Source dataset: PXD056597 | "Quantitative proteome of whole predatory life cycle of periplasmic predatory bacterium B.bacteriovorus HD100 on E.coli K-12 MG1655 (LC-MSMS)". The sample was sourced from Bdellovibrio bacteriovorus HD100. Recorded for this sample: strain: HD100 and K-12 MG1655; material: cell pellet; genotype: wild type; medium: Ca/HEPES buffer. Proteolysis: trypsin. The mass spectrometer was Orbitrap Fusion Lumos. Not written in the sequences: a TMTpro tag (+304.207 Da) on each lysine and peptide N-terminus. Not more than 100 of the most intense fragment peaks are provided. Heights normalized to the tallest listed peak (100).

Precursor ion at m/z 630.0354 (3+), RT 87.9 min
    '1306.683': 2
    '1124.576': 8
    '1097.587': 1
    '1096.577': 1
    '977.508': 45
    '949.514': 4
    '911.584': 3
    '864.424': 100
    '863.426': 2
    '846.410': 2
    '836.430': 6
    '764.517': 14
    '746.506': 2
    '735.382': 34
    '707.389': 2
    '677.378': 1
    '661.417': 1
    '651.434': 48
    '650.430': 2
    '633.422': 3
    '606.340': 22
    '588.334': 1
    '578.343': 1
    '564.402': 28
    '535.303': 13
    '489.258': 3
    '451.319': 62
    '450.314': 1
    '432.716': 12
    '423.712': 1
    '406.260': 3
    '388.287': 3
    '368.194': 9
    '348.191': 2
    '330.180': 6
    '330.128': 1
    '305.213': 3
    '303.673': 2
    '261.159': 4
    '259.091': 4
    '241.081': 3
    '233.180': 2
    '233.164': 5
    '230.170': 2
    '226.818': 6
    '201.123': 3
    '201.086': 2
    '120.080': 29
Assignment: TEAEELFLSLK
Conf.: 99%
Other candidates: none
Formula: C74[13C]14H144N14[15N]4O26
Monoisotopic mass: 1887.0850 Da
Mass error: -0.3 ppm
Share of listed intensity explained: 91%
Backbone bonds with an ion: 10 of 10
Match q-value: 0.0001
Protein match: Magnesium transporter MgtE (mgtE, Q6MK67)
Protein's organism: Bdellovibrio bacteriovorus
Observed mass: 1887.084 Da
Residues whose order the peaks leave open: none
Fragment matches:
  451.319 y1
  564.402 y2
  651.434 y3
  764.517 y4
  911.584 y5
  406.260 b1
  535.303 b2
  606.340 b3
  735.382 b4
  864.424 b5
  977.508 b6
  1124.576 b7
  633.422 y3-H2O
  746.506 y4-H2O
  588.334 b3-H2O
  846.410 b5-H2O
  1306.683 b9-H2O
  578.343 a3
  707.389 a4
  836.430 a5
  949.514 a6
  1096.577 a7
  201.086 int EA
  201.123 int LS
  233.164 int LF-CO
  241.081 int EE-H2O
  259.091 int EE
  261.159 int LF
  330.128 int EAE
  330.180 int FLS-H2O
  348.191 int FLS
  120.080 F immonium
  305.213 intact tag
  1097.587 a7 13C